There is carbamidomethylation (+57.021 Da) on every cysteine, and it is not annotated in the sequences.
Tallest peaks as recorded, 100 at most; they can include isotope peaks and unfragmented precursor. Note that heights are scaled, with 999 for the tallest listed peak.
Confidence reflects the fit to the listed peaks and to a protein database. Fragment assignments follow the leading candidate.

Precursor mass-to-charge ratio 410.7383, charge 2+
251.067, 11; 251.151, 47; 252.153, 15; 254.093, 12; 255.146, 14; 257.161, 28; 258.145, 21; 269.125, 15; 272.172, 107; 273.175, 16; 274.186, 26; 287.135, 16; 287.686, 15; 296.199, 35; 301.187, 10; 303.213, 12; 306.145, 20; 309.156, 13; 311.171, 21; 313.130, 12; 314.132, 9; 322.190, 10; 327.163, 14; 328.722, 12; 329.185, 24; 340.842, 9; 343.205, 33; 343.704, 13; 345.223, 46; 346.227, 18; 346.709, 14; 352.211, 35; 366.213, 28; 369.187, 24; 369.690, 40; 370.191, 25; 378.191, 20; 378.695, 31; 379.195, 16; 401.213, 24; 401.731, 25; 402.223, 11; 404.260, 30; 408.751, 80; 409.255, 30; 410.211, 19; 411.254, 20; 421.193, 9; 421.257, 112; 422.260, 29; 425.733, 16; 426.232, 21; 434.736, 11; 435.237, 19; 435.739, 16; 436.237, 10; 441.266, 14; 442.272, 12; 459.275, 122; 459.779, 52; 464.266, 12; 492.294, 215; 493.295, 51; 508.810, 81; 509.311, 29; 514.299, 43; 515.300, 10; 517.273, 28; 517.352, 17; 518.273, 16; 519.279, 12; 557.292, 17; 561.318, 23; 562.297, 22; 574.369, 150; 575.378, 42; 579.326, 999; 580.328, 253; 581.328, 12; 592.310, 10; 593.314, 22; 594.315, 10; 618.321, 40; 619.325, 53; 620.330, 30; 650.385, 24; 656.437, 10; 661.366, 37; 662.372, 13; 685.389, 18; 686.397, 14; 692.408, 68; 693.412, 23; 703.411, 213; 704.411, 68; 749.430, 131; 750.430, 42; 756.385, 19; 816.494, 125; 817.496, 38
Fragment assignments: 579.326 y5, 580.328 y5 iso1, 492.294 y4, 749.430 y7, 421.257 y3, 692.408 y6, 493.295 y4 iso1, 750.430 y7 iso1, 422.260 y3 iso1, 257.161 y2-NH3, 366.213 y7-H2O(2+), 274.186 y2, 401.731 precursor-H2O(2+), 329.185 b4, 693.412 y6 iso1, 561.318 y5-H2O, 562.297 y5-NH3, 311.171 b4-H2O, 258.145 internal GIS, 306.145 internal SAF, 346.709 y6(2+), 581.328 y5 iso2, 402.223 precursor-NH3(2+), 301.187 a4
Top candidate: AGISAFVR, secure
Elemental formula: C37H61N11O10 | Monoisotopic mass: 819.4603 Da | Error: +2.1 ppm | Bonds covered: 6 of 7 | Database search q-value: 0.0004 | Source protein: Response regulator (MXAN_6046, Q1CZJ2) | Taxon: Myxococcus xanthus | Neutral mass: 819.462 Da
Another precursor seems to contribute: DVVTLEGITKR (3+, m/z 410.91): 303.213 y2, 404.260 y3, 574.369 y5, 703.411 y6, 816.494 y7

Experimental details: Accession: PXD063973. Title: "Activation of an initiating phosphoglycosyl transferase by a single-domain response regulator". The sample derives from Myxococcus xanthus DK 1622. Sample details: strain: DK1622 background; material: cells. The protein sample was treated with trypsin for digestion. Measured on Orbitrap Exploris 480 (HCD).